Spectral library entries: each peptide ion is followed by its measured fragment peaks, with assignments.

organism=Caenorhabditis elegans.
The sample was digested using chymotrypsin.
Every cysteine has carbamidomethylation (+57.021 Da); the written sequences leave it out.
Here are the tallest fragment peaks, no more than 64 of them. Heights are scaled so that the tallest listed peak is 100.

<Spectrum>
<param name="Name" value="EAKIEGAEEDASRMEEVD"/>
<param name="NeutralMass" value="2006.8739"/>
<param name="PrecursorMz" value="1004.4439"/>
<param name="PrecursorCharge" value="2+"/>
<masses>173.09 183.08 195.11 197.16 200.14 201.09 213.12 311.17 329.18 341.22 369.14 396.26 406.25 414.27 422.20 424.26 440.22 442.27 458.23 553.30 571.31 699.37 704.31 778.34 788.35 796.66 803.38 819.33 865.38 888.39 904.40 916.75 918.40 936.41 948.37 995.44 1034.41 1051.44 1072.48 1076.43 1162.47 1176.49 1180.48 1205.47 1276.55 1291.51 1304.54 1306.51 1309.52 1322.54 1334.52 1380.56 1415.55 1419.58 1433.59 1437.58 1447.60 1451.59 1518.68 1548.61 1566.62 1566.86 1661.69 1679.71</masses>
<heights>4 4 5 6 10 3 4 11 11 3 4 8 6 5 7 30 5 31 5 4 10 3 4 5 3 3 4 3 7 3 8 3 4 51 5 7 4 21 3 7 7 3 28 16 4 8 5 3 26 3 11 19 3 5 7 98 6 5 3 33 100 4 5 51</heights>
<label>"a2" "b2-H2O" "" "" "internal AK" "b2" "" "b3-H2O" "b3" "" "" "" "" "a4" "" "b4-H2O" "" "b4" "" "b5-H2O" "b5" "b7" "" "y6" "" "" "" "" "y7" "b16++" "y16++" "" "y8-H2O" "y8" "" "prec-H2O++" "y9-NH3" "y9" "b10" "" "y10-H2O" "" "y10" "" "" "y11-H2O" "" "" "y11" "" "" "y12" "" "" "" "y13" "" "" "" "y14-H2O" "y14" "" "y15-H2O" "y15"</label>
</Spectrum>
Chance of being right: 99%

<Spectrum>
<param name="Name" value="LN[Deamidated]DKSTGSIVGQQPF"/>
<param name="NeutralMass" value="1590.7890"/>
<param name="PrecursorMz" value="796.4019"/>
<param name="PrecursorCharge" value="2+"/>
<masses>136.08 166.09 169.06 186.09 197.13 197.16 201.09 208.11 209.09 213.12 214.19 215.12 215.14 217.14 224.18 240.10 242.19 243.13 257.12 263.14 285.16 297.12 313.12 314.15 325.22 343.23 344.15 353.22 356.16 356.22 361.17 371.23 373.19 410.21 413.22 438.31 456.32 466.30 472.24 484.31 502.27 539.36 542.23 559.27 569.35 587.36 615.35 633.37 717.35 769.47 786.36 804.38 885.44 889.47 899.45 917.46 1003.49 1016.53 1032.49 1073.56 1183.60 1201.61 1218.63 1329.66</masses>
<heights>4 14 3 11 3 12 2 3 7 7 3 10 6 3 4 5 4 23 3 100 4 6 12 6 4 3 3 8 3 8 2 12 13 2 4 6 12 2 3 11 3 8 3 4 4 12 12 3 3 4 3 9 3 4 4 14 3 7 5 3 3 5 3 5</heights>
<label>"" "y1" "" "" "" "" "" "" "" "" "" "" "" "" "" "" "" "" "" "y2" "internal VGQ" "" "" "internal GQQ" "" "" "b3" "" "" "" "" "" "y3-H2O" "" "internal VGQQ" "" "" "" "b4" "" "" "" "" "b5" "" "" "" "" "b7" "" "b8-H2O" "b8" "" "a9" "b9-H2O" "b9" "" "b10" "" "b11" "b12-H2O" "b12" "" "b13"</label>
</Spectrum>
Chance of being right: 95%